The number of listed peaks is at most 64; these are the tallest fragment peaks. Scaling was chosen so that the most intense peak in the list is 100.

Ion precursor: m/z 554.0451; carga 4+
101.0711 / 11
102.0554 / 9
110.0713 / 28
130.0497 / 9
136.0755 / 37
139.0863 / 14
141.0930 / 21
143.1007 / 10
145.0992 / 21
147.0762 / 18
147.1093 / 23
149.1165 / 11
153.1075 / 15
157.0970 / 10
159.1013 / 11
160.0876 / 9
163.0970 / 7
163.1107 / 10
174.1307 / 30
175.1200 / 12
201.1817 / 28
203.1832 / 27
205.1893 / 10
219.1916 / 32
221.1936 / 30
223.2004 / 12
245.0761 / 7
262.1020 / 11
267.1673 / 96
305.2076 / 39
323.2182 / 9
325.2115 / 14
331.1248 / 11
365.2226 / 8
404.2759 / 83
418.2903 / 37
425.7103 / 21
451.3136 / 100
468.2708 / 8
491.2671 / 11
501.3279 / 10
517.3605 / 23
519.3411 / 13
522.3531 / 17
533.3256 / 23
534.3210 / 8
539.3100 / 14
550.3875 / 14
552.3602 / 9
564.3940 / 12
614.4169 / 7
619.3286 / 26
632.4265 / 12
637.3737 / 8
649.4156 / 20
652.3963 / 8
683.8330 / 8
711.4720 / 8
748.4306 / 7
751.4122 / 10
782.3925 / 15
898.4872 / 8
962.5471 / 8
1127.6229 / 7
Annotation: 451.31: y(1), 404.28: b(1), 305.21: whole tag, 110.07: imm. H, 517.36: b(2), 522.35: y(2), 101.07: imm. Q, 751.41: y(4), 683.83: y(9) 2+, 898.49: y(5), 637.37: y(3)
Suggested sequence: (+304.21)-VIQTTTDDHFNDAK(+304.21)
Reliability: very high, 99%
Formula: C82[13C]14H153N25[15N]2O32
Share of listed intensity explained: 28%
Backbone bonds with an ion: 8 of 13
Protein: Putative regucalcin-like (C7M84_013349, A0A3R7M6K0)
Residues: 52-65
Measured neutral mass: 2212.151 Da
Residues the ladder does not order: Q3-T5, T6-H9

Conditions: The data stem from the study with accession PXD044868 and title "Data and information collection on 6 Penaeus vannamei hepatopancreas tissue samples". Taxon: Penaeus vannamei. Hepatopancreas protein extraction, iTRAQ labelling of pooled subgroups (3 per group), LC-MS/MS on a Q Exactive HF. Recorded for this sample: material: hepatopancreas; treatment: white spot syndrome virus infection; time: 12 h post infection. Proteins were cut into peptides with trypsin. The measurements were made on Q Exactive HF.